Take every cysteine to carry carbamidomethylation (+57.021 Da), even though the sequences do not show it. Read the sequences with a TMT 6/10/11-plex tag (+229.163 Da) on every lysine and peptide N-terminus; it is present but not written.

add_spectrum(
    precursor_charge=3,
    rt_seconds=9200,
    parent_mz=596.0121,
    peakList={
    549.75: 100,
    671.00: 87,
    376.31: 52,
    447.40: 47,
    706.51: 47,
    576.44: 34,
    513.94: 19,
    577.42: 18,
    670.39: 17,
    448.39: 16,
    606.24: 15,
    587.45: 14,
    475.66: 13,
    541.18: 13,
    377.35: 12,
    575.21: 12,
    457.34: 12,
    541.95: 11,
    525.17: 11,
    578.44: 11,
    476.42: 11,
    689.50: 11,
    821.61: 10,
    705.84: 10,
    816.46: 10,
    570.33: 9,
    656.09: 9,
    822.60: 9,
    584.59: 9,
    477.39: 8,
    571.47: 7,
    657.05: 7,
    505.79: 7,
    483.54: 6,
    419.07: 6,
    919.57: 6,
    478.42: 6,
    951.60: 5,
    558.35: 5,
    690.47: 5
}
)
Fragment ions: y1 at 376.31, y1 isotope at 377.35, y5^2+ at 419.07, y2 at 447.40, y2 isotope at 448.39, y6^2+ at 483.54, b7^2+ at 549.75, y3-H2O at 558.35, y3 at 576.44, y8-H2O^2+ at 587.45, b8^2+ at 606.24, b9^2+ at 670.39, y4 at 689.50, b10^2+ at 705.84, b5 at 821.61
Top hit: HLDLIEM[+15.9949]LEAK
Confidence in the match: 99%
Competing matches: none found
Modifications: oxidation on M7
Molecular formula: C74[13C]8H138N16[15N]2O23S
Calculated monoisotopic mass: 1785.0112 Da
Cleavages seen: 6 of 10
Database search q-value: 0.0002
Protein's organism: Homo sapiens
Observed mass: 1785.014 Da
Order not fixed by the main ion series: H1-I5

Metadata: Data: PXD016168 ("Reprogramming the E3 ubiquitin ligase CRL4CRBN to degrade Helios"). Sample source (organism): Homo sapiens. The sample: run type: fraction series; strain: Jurkat; material: cells; health: T-cell acute lymphoblastic leukemia cell line; time: 4 hours; tmt channels: vehicle (DMSO) x3, ALV1 1 µM, ALV2 1 µM; fraction: 19. Proteins were proteolysed with trypsin. MS instrument: Orbitrap Fusion Lumos | fragmentation: CID. Fragment masses are of low resolution, good to about 0.5 m/z.